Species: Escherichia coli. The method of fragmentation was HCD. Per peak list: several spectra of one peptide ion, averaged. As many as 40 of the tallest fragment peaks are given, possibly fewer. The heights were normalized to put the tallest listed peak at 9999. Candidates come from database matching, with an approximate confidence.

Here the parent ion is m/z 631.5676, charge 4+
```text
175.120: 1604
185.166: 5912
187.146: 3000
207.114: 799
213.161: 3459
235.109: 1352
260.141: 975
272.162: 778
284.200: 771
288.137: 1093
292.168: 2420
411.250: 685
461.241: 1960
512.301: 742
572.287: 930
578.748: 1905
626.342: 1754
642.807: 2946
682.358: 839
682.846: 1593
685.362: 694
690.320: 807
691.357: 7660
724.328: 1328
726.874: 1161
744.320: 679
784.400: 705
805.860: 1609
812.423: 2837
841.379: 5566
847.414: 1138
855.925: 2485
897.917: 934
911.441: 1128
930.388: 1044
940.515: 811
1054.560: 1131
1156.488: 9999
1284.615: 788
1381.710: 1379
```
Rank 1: VATWNLQGSNAPTENKWNTHVR
Reliability: near certain
PTMs: none | Chemical formula: C110H167N35O34 | Matched intensity: 40% | Bonds covered: 12 of 21
Annotation: 175.120 y1; 411.250 y3; 512.301 y4; 626.342 y5; 812.423 y6; 940.515 y7; 1054.560 y8; 1381.710 y11; 691.357 y11 2+; 461.241 y11 3+; 726.874 y12 2+; 855.925 y15 2+; 272.162 b3; 572.287 b5; 682.358 y11-H2O 2+; 682.846 y11-NH3 2+; 911.441 y16-NH3 2+; 260.141 internal TW-CO; 288.137 internal TW